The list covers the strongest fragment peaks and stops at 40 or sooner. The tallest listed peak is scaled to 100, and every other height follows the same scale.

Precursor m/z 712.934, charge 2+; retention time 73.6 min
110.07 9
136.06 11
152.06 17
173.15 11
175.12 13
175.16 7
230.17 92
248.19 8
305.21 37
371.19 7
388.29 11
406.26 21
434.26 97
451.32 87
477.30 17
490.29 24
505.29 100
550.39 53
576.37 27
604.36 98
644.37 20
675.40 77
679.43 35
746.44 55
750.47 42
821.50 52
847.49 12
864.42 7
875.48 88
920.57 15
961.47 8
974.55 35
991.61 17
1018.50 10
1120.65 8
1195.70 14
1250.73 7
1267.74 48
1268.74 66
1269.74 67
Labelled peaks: b(2) 505.29; b(3) 604.36; b(1) 434.26; b(6) 875.48; y(1) 451.32; b(4) 675.40; b(5) 746.44; y(2) 550.39; y(5) 821.50; y(4) 750.47; whole tag 305.21; y(3) 679.43; b(7) 974.55; a(3) 576.37; a(1) 406.26; a(2) 477.30; y(7) 991.61; y(6) 920.57; a(6) 847.49; int. VAAE 371.19
Likeliest peptide: (+304.21)-EAVAAEVK(+304.21)
Est. probability: 0.99
Intensity explained: 68% | Cleavages seen: 7 of 7 | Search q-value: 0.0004 | From protein: High mobility group nucleosome-binding domain-containing protein 5 (HMGN5, P82970) | Position in protein: 117-124 | Protein's organism: Homo sapiens | Precursor neutral mass: 1423.853 Da | Stretches of unproven order: none

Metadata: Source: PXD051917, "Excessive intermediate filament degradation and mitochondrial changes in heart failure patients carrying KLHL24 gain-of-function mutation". The sample originates from Homo sapiens. Proteolytic enzyme: trypsin. Mass spectrometer Orbitrap Exploris 480, fragmentation HCD.